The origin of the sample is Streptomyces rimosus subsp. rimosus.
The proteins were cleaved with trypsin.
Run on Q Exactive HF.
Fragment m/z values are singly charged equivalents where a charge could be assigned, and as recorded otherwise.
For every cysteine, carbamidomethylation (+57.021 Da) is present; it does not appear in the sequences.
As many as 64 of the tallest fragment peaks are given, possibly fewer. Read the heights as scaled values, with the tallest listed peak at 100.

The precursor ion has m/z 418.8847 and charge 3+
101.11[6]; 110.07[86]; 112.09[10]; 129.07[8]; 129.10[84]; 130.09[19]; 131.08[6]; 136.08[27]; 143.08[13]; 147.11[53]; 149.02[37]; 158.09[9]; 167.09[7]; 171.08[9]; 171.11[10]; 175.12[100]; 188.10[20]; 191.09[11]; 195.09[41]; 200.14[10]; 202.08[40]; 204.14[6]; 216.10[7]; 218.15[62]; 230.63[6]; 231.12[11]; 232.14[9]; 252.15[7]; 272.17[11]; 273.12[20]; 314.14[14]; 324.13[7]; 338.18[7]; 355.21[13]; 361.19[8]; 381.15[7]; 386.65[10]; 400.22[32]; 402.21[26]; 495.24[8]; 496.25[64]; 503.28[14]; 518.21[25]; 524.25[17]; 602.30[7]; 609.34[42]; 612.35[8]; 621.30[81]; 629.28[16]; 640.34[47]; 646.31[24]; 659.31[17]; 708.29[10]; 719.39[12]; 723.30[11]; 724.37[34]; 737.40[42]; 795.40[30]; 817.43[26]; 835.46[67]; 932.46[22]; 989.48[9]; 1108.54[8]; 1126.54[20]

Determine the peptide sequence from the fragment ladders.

A neutral mass of 1253.632 Da follows from the precursor at m/z 418.8847 with charge 3+.

In the y series, reading runs from the C-terminus and begins at water plus a proton (19.018):
y1 175.12: +156.10 = R
y2 338.18: +163.06 = Y
y4 496.25: +158.07 = perhaps A + S, or G + T (order unknown)
y5 609.34: +113.09 = L/I
y6 724.37: +115.03 = D
y7 795.40: +71.03 = A
y8 932.46: +137.06 = H
y9 989.48: +57.02 = G
y10 1126.54: +137.06 = H
From the last y ion up to MH+: 128.10 = K

Putting the steps together: KHGHADL(158.07 Da)YR. This is not a full sequence. L stands for leucine or isoleucine, which have the same mass.

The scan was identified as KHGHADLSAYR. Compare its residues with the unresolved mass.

SA weighs 158.069, for the gap of 158.07.
The whole peptide comes to 1253.627 Da, against 1253.632 measured.

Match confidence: 0.99
Fragment ions: a1 101.11 | imm(H) 110.07 | imm(R-17) 112.09 | imm(Y) 136.08 | y1-17 158.09 | y1 175.12 | b4^2 230.63 | int HAD 324.13 | y2 338.18 | int GHAD 381.15 | y9^2 495.24 | y4 496.25 | y5 609.34 | b6-17 629.28 | b6 646.31 | y6 724.37 | y7 795.40 | y8 932.46 | y9 989.48 | y10-18 1108.54 | y10 1126.54